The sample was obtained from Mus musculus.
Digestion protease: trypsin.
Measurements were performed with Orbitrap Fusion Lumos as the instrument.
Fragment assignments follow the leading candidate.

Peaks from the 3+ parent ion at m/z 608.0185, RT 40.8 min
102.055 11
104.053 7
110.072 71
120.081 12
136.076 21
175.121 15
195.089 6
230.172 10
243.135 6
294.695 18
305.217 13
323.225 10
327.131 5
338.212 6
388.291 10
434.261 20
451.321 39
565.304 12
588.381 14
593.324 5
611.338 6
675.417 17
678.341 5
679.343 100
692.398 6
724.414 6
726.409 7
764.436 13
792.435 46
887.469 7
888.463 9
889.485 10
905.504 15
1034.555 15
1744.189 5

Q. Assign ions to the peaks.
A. 679.34 b3; 110.07 H immonium; 792.44 b4; 451.32 y1; 434.26 b1; 294.70 y2++; 675.42 y3; 1034.56 b6; 905.50 b5; 588.38 y2; 305.22 tag ion; 764.44 a4; 565.30 b2; 102.06 E immonium; 104.05 M immonium; 338.21 y3++; 243.14 LE internal

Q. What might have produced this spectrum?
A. [TMTpro]-EMNILELSHK[TMTpro] (prob. 99%)

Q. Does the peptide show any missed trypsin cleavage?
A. No site was missed.

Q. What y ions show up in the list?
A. y1, y2 and y3.

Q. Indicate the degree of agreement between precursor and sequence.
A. The error is +1.2 ppm, given a calculated m/z of 608.0178.